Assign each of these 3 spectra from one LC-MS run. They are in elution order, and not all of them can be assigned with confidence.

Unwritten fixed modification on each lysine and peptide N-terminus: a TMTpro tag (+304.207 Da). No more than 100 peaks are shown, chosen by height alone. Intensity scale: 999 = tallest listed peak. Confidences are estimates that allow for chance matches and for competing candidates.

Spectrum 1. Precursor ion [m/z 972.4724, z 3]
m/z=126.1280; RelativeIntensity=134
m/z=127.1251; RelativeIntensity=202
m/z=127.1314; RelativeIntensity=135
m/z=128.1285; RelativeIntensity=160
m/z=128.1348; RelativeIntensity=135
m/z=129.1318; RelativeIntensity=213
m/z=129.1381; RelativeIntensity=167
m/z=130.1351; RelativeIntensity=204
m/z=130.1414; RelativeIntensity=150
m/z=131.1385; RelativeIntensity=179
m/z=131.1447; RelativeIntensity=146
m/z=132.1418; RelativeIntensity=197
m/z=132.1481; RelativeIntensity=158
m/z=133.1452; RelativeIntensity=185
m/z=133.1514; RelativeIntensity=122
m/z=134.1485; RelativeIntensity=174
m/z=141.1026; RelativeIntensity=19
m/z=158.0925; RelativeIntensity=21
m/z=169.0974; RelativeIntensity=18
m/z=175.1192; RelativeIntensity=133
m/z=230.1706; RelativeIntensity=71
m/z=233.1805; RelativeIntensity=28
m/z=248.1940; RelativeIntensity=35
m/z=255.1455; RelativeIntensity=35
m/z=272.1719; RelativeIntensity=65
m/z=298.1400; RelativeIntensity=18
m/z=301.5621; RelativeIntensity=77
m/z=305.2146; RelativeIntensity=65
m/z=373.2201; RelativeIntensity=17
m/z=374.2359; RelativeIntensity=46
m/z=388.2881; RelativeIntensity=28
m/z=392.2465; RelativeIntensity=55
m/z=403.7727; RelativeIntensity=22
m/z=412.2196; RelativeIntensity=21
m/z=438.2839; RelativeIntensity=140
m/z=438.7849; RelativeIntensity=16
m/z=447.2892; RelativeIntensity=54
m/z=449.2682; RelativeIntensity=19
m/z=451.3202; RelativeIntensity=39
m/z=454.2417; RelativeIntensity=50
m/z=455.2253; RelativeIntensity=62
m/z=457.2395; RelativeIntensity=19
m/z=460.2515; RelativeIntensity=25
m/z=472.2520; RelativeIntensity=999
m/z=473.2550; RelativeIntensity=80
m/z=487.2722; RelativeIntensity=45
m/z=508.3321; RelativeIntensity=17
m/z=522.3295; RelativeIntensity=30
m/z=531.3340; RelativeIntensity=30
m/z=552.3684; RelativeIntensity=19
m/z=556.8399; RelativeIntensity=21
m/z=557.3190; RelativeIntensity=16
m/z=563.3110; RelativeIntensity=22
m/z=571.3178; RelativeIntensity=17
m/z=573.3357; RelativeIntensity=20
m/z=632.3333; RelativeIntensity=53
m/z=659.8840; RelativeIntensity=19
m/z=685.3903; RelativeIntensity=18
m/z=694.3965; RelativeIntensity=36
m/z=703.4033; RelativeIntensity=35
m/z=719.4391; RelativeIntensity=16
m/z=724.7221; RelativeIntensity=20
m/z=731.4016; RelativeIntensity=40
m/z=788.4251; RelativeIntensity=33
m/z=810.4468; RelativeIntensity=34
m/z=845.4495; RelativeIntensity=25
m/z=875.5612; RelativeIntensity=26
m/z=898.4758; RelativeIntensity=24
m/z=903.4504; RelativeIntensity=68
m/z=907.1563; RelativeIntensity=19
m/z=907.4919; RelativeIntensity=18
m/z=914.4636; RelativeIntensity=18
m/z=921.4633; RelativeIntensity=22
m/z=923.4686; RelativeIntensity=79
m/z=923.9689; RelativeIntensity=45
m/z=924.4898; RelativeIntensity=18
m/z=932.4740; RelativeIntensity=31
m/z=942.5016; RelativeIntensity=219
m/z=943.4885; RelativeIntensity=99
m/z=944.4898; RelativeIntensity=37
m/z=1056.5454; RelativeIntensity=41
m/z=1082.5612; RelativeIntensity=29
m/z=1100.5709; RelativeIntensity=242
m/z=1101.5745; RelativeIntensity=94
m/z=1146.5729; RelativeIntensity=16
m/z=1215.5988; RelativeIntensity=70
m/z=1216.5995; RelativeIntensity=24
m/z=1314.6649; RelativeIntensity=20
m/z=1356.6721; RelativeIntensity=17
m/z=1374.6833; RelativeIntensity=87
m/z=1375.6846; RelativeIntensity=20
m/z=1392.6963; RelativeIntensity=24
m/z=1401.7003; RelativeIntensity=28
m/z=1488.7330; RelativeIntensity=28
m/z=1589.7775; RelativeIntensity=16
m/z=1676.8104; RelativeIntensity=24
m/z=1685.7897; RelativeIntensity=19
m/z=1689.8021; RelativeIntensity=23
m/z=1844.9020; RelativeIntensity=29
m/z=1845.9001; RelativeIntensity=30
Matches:
1. SKS(+79.97)PAS(+79.97)TSSVN(+0.98)GTPGSQLSTPR (confidence 90%)
Peak labels: 175.1192 -> y1; 272.1719 -> y2; 373.2201 -> y3; 460.2515 -> y4; 573.3357 -> y5; 788.4251 -> y7; 845.4495 -> y8; 942.5016 -> y9; 1100.5709 -> y11; 1215.5988 -> y12; 1314.6649 -> y13; 1401.7003 -> y14; 1488.7330 -> y15; 1589.7775 -> y16; 392.2465 -> b1; 158.0925 -> y1-NH3; 255.1455 -> y2-NH3; 924.4898 -> y9-H2O; 1082.5612 -> y11-H2O; 403.7727 -> b2-H2O^2; 447.2892 -> b3-H3PO4^2; 487.2722 -> b3-H2O^2; 531.3340 -> b5-H3PO4^2; 571.3178 -> b5-H2O^2; 305.2146 -> tag ion; 126.1280 -> tag reporter; 127.1251 -> tag reporter; 127.1314 -> tag reporter; 128.1285 -> tag reporter; 128.1348 -> tag reporter; 129.1318 -> tag reporter; 129.1381 -> tag reporter; 130.1351 -> tag reporter; 130.1414 -> tag reporter; 131.1385 -> tag reporter; 131.1447 -> tag reporter; 132.1418 -> tag reporter; 132.1481 -> tag reporter; 133.1452 -> tag reporter; 133.1514 -> tag reporter; 134.1485 -> tag reporter; 1101.5745 -> y11 iso1; 1216.5995 -> y12 iso1

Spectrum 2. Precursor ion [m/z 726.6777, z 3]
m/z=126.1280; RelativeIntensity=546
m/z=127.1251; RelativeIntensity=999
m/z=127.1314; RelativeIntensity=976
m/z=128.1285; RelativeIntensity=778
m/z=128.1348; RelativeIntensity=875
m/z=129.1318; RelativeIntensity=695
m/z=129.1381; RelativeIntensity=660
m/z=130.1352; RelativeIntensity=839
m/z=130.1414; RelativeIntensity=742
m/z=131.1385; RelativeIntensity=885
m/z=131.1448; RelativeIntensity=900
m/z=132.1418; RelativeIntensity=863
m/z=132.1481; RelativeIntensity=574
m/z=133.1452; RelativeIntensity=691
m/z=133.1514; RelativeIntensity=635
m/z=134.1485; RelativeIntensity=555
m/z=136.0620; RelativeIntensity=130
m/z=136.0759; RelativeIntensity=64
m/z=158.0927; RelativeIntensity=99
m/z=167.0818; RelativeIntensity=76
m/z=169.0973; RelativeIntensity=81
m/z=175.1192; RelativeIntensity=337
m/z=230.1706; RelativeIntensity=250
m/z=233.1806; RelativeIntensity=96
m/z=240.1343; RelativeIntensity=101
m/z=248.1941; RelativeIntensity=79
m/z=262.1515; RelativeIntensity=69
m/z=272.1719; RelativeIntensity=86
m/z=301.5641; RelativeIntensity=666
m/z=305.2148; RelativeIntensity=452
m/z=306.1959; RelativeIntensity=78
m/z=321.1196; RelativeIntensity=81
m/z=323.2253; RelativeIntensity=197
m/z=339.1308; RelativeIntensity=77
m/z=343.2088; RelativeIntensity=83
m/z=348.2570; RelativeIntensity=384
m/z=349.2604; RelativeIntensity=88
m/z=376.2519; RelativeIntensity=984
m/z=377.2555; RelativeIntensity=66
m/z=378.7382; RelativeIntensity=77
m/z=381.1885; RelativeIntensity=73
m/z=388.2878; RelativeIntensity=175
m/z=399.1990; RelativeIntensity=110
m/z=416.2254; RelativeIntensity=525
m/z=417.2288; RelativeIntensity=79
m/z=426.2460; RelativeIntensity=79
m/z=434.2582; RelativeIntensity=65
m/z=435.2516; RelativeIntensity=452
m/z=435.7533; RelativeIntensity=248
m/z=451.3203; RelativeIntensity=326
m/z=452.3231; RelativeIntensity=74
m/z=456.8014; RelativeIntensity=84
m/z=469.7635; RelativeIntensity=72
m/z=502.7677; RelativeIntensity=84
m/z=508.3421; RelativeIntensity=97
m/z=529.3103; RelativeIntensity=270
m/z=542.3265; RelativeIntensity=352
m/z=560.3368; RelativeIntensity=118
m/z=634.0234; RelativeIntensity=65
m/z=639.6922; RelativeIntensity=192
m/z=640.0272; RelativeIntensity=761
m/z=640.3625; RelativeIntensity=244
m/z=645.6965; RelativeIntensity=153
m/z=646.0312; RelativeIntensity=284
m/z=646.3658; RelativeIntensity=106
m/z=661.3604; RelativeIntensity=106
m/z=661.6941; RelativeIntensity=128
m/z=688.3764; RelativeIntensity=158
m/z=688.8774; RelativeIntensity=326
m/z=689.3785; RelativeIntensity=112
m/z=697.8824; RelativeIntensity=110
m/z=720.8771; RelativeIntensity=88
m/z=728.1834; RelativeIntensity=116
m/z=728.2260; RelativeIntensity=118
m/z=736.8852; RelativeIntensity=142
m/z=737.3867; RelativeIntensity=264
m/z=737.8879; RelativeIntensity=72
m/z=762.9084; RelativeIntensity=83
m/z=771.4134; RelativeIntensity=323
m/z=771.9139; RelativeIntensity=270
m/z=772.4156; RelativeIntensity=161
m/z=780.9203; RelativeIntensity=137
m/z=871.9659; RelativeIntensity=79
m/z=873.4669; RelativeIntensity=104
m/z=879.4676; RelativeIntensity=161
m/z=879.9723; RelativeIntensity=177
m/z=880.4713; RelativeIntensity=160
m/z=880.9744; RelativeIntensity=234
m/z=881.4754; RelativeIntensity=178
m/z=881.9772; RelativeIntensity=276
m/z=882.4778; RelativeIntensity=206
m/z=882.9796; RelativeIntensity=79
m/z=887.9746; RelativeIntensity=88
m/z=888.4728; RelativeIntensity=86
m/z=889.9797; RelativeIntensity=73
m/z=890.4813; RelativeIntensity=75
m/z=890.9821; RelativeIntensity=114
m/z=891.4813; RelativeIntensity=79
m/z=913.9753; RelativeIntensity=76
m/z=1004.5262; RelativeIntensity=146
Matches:
1. APSPS(+79.97)GLM(+15.99)S(+79.97)PSRLPGSR as its M+1 isotope (confidence 80%)
2. APS(+79.97)PSGLM(+15.99)S(+79.97)PSRLPGSR as its M+1 isotope (confidence 15%)
Peak labels under the best match: 175.1192 -> y1; 262.1515 -> y2; 416.2254 -> y4; 529.3103 -> y5; 343.2088 -> y6^2; 435.2516 -> y8^2; 376.2519 -> b1; 560.3368 -> b3; 158.0927 -> y1-NH3; 399.1990 -> y4-NH3; 426.2460 -> y8-H2O^2; 469.7635 -> y9-H3PO4^2; 542.3265 -> b3-H2O; 348.2570 -> a1; 305.2148 -> tag ion; 126.1280 -> tag reporter; 127.1251 -> tag reporter; 127.1314 -> tag reporter; 128.1285 -> tag reporter; 128.1348 -> tag reporter; 129.1318 -> tag reporter; 129.1381 -> tag reporter; 130.1352 -> tag reporter; 130.1414 -> tag reporter; 131.1385 -> tag reporter; 131.1448 -> tag reporter; 132.1418 -> tag reporter; 132.1481 -> tag reporter; 133.1452 -> tag reporter; 133.1514 -> tag reporter; 134.1485 -> tag reporter; 349.2604 -> a1 iso1; 377.2555 -> b1 iso1; 417.2288 -> y4 iso1; 435.7533 -> y8^2 iso1

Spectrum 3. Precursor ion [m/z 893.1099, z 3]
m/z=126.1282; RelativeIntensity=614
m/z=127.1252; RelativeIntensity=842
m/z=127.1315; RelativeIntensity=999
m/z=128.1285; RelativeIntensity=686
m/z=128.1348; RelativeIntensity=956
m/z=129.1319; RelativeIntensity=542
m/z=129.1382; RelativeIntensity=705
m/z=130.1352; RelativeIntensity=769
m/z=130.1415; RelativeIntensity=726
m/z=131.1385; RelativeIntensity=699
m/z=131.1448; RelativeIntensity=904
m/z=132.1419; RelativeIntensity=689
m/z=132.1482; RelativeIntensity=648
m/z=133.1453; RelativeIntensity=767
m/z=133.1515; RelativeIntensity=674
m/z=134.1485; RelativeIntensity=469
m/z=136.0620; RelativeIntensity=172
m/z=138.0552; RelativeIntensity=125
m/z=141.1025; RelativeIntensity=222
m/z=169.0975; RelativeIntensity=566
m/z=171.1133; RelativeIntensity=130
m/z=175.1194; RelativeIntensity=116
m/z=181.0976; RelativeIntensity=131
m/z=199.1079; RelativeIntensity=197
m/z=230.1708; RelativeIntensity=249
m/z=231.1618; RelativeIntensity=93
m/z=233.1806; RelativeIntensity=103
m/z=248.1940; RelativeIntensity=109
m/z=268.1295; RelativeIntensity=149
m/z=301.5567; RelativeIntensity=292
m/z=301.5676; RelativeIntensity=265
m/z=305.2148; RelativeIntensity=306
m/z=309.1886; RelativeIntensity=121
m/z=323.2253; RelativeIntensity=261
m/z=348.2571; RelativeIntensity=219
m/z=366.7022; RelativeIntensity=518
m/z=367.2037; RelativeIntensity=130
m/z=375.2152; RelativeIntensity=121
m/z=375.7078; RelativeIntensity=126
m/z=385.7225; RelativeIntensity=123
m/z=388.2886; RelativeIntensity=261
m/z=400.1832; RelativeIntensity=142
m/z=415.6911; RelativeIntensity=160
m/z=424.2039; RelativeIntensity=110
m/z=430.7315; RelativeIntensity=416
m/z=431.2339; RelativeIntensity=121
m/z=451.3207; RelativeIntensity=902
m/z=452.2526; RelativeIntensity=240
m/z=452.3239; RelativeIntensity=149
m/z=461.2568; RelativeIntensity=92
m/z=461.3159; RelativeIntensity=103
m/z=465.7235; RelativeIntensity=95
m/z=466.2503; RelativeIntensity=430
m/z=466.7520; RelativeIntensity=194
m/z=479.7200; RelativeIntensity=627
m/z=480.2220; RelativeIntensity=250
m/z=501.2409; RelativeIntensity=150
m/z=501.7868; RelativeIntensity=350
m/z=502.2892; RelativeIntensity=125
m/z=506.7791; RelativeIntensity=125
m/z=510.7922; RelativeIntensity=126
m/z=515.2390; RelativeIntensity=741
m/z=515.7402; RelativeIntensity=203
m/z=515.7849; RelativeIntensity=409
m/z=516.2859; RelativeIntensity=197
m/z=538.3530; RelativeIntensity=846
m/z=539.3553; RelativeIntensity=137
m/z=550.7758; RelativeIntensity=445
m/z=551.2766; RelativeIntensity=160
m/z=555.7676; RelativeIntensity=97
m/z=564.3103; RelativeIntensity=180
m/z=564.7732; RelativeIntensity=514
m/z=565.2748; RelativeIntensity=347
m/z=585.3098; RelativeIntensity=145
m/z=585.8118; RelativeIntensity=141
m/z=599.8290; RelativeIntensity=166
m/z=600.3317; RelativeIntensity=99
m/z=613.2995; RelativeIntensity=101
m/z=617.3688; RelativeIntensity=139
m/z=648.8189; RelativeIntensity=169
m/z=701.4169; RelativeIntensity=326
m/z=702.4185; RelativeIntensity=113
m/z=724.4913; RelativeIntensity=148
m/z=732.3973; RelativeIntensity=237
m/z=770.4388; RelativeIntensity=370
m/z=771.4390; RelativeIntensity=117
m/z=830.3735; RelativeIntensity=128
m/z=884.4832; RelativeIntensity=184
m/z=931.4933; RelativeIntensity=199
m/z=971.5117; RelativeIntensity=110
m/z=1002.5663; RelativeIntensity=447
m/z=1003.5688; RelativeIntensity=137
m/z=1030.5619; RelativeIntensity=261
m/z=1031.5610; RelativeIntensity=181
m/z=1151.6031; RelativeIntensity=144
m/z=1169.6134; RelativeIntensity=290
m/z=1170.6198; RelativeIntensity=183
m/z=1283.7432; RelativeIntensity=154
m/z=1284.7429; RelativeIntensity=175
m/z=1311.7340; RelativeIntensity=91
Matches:
1. RSS(+79.97)DQAVPAIPTSNS(+79.97)YSK as its M+1 isotope (confidence 50%)
2. RS(+79.97)SDQAVPAIPTSNS(+79.97)YSK as its M+1 isotope (confidence 45%)
Peak labels under the best match: 451.3207 -> y1; 538.3530 -> y2; 701.4169 -> y3; 461.3159 -> b1; 231.1618 -> b1^2; 830.3735 -> b4; 415.6911 -> b4^2; 479.7200 -> b5^2; 515.2390 -> b6^2; 564.7732 -> b7^2; 613.2995 -> b8^2; 648.8189 -> b9^2; 770.4388 -> y4-H3PO4; 385.7225 -> y4-H3PO4^2; 884.4832 -> y5-H3PO4; 971.5117 -> y6-H3PO4; 1169.6134 -> y8-H3PO4; 585.3098 -> y8-H3PO4^2; 617.3688 -> b3-H3PO4; 309.1886 -> b3-H3PO4^2; 732.3973 -> b4-H3PO4; 366.7022 -> b4-H3PO4^2; 430.7315 -> b5-H3PO4^2; 931.4933 -> b6-H3PO4; 466.2503 -> b6-H3PO4^2; 1030.5619 -> b7-H3PO4; 515.7849 -> b7-H3PO4^2; 555.7676 -> b7-H2O^2; 564.3103 -> b8-H3PO4^2; 599.8290 -> b9-H3PO4^2; 1311.7340 -> b10-H3PO4; 141.1025 -> PA-CO internal; 169.0975 -> PA internal; 171.1133 -> AV internal; 181.0976 -> PT-H2O internal; 199.1079 -> PT internal; 400.1832 -> PTSN internal; 305.2148 -> tag ion; 126.1282 -> tag reporter; 127.1252 -> tag reporter; 127.1315 -> tag reporter; 128.1285 -> tag reporter; 128.1348 -> tag reporter; 129.1319 -> tag reporter; 129.1382 -> tag reporter; 130.1352 -> tag reporter; 130.1415 -> tag reporter; 131.1385 -> tag reporter; 131.1448 -> tag reporter; 132.1419 -> tag reporter; 132.1482 -> tag reporter; 133.1453 -> tag reporter; 133.1515 -> tag reporter; 134.1485 -> tag reporter; 367.2037 -> b4-H3PO4^2 iso1; 431.2339 -> b5-H3PO4^2 iso1; 452.3239 -> y1 iso1; 466.7520 -> b6-H3PO4^2 iso1; 480.2220 -> b5^2 iso1; 515.7402 -> b6^2 iso1; 516.2859 -> b7-H3PO4^2 iso1; 539.3553 -> y2 iso1; 565.2748 -> b7^2 iso1; 585.8118 -> y8-H3PO4^2 iso1; 600.3317 -> b9-H3PO4^2 iso1; 702.4185 -> y3 iso1; 771.4390 -> y4-H3PO4 iso1; 1031.5610 -> b7-H3PO4 iso1; 1170.6198 -> y8-H3PO4 iso1

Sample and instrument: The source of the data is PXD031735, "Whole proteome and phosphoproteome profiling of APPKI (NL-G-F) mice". Sample: Mus musculus. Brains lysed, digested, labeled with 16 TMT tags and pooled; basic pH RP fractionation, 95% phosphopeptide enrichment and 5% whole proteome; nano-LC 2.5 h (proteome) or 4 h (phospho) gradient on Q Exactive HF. Sample conditions: material: brain. Digestion protease: trypsin. The peptide ions were fragmented by HCD; the mass spectrometer was Q Exactive HF.